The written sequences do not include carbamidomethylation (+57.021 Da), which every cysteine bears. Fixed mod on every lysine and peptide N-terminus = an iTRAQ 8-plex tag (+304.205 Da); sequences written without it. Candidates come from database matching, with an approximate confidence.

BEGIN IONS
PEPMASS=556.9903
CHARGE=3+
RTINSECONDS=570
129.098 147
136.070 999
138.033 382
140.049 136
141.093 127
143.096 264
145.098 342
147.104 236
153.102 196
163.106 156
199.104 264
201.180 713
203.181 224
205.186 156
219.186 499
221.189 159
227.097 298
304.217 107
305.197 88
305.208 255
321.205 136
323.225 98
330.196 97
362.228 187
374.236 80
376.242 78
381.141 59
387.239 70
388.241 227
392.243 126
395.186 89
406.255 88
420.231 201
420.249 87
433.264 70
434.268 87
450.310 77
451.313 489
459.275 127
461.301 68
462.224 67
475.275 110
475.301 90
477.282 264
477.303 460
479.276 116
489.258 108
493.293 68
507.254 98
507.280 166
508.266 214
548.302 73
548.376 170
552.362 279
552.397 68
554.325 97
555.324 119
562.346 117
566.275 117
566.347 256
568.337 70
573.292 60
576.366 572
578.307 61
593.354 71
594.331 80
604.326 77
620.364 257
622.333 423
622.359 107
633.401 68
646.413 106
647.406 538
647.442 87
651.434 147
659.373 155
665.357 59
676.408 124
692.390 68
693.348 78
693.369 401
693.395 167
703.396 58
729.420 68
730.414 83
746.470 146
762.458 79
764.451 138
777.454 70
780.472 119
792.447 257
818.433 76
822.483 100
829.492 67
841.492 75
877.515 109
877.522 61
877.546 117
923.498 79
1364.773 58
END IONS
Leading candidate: STEAVPEVTK
P(correct): 0.99
Not ruled out: -
PTMs: only the fixed ones
Chemical formula: C59[13C]14H125N17[15N]2O24
Intensity explained: 16%
Precursor neutral mass: 1667.949 Da
Residues the ladder does not order: none
Explained peaks: {"451.31": "y1", "552.36": "y2", "651.43": "y3", "780.47": "y4", "877.52": "y5", "392.24": "b1", "493.29": "b2", "622.33": "b3", "693.37": "b4", "792.45": "b5", "762.46": "y4-H2O", "475.28": "b2-H2O", "604.33": "b3-H2O", "594.33": "a3"}

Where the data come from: organism=Arachis hypogaea. Experimental condition: run type: fraction series; material: shell; extract: high-pH reversed-phase peptide fraction; itraq channels: mixed treatment conditions. Cleavage enzyme: trypsin. Spectra from TripleTOF 5600.